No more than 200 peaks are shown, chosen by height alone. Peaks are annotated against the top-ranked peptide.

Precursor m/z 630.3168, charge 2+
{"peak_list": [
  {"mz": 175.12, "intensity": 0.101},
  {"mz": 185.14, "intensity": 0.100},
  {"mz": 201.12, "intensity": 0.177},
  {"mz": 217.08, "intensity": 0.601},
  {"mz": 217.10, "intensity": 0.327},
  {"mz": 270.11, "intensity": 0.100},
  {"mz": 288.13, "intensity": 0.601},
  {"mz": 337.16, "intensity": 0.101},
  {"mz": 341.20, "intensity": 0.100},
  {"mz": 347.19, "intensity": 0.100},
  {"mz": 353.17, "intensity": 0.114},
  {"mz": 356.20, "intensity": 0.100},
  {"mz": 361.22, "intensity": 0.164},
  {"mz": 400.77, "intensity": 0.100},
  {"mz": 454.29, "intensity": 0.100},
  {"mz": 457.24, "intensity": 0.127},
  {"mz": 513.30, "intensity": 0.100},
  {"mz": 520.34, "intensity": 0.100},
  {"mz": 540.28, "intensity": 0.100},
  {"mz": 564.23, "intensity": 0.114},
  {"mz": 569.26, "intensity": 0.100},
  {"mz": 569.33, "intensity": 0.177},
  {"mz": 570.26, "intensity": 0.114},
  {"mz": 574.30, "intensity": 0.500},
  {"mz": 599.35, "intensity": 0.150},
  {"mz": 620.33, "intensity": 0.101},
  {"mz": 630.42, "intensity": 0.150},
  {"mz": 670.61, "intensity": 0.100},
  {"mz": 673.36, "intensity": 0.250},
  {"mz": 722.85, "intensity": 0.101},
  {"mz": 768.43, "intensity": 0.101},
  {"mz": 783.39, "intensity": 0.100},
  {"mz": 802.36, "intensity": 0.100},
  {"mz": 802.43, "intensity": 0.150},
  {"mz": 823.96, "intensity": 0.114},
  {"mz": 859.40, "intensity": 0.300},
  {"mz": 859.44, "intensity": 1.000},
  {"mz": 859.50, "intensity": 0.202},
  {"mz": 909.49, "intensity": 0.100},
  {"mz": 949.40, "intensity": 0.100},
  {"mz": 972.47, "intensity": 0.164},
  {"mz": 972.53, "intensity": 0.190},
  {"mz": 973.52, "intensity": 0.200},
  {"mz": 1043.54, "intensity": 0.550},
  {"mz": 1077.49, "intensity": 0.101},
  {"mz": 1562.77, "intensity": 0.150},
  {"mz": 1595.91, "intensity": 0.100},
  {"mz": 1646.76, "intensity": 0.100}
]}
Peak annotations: y1 at 175.12; y5 at 574.30; y6 at 673.36; y7 at 802.43; y8 at 859.44; y9 at 972.53; y10 at 1043.54; b2 at 217.08; b3 at 288.13; y10-H2O++ at 513.30; b3-H2O at 270.11; b6-H2O at 569.26
Call: SEALGEVLNGDR
Estimated probability: 0.99
PTMs: none
Formula: C51H86N16O21
Share of listed intensity explained: 47%
Backbone bonds with an ion: 7 of 11
Order taken from the database: S1-E2, L8-D11

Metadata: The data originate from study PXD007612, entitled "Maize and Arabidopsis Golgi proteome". Species listed for the study: Arabidopsis thaliana and Zea mays. Proteins were cut into peptides with trypsin. Tandem mass spectra were obtained on TripleTOF 5600.